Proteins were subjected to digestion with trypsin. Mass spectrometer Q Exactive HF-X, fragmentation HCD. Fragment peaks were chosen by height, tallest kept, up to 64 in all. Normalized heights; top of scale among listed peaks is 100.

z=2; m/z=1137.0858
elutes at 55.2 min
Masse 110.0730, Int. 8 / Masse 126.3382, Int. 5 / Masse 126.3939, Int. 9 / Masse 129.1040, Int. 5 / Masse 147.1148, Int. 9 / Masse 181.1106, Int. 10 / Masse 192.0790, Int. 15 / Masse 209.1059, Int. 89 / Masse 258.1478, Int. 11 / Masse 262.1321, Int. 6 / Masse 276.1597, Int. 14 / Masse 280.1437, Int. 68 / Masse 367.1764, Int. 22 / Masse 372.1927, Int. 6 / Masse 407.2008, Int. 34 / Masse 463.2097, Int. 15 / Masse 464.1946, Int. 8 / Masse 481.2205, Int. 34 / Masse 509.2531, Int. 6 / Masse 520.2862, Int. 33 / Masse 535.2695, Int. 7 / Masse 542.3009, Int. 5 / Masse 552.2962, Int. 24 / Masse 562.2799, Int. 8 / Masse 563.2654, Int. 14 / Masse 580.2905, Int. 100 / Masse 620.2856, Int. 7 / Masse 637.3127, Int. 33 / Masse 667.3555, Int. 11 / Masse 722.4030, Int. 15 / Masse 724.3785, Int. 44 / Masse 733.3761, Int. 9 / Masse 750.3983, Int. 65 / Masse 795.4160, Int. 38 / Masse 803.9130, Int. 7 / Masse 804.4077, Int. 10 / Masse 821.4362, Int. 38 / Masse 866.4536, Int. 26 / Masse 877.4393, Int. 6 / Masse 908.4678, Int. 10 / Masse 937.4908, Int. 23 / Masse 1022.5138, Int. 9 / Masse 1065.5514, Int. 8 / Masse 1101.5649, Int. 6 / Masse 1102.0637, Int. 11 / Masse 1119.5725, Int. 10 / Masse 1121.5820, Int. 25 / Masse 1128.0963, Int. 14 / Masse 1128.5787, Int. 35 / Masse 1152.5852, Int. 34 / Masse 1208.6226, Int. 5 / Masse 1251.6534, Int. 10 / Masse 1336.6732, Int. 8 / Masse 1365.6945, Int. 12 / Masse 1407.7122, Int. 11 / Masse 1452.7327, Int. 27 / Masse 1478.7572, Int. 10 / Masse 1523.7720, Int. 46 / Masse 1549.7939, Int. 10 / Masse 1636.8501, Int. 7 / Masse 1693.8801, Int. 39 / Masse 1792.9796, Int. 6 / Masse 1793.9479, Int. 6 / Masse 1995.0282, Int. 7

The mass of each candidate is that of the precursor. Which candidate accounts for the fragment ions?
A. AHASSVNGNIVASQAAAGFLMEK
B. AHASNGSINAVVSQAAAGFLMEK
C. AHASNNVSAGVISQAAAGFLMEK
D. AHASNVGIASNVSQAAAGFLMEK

Candidate D. Tally of matched b and y ions: 23 for A, 26 for B, 24 for C and 36 for D.

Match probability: 99%
Assignments: y1 +K at 147.1148; y2 +E at 276.1597; y3 +M at 407.2008; y4 +L at 520.2862; y5 +F at 667.3555; y6 +G at 724.3785; y7 +A at 795.4160; y8 +A at 866.4536; y9 +A at 937.4908; y10 +Q at 1065.5514; y11 +S at 1152.5852; y12 +V at 1251.6534; y13 +N at 1365.6945; y14 +S at 1452.7327; y15 +A at 1523.7720; y16 +I at 1636.8501; y17 +G at 1693.8801; y22++ at 1101.5649; b2 +AH at 209.1059; b3 +A at 280.1437; b4 +S at 367.1764; b5 +N at 481.2205; b6 +V at 580.2905; b7 +G at 637.3127; b8 +I at 750.3983; b9 +A at 821.4362; b10 +S at 908.4678; b11 +N at 1022.5138; b12 +V at 1121.5820; b13 +S at 1208.6226; b14 +Q at 1336.6732; b15 +A at 1407.7122; b16 +A at 1478.7572; b17 +A at 1549.7939; b18++ +G at 803.9130; b19++ +F at 877.4393; y1-H2O at 129.1040; y2-H2O at 258.1478; b3-H2O at 262.1321; b5-H2O at 463.2097; b5-NH3 at 464.1946; b6-H2O at 562.2799; b6-NH3 at 563.2654; b7-NH3 at 620.2856; b8-NH3 at 733.3761; b9-NH3 at 804.4077; a2 at 181.1106; a6 at 552.2962; a8 at 722.4030; parent-NH3++ at 1128.5787; ASNV internal at 372.1927; immonium H at 110.0730; y22++ 13C at 1102.0637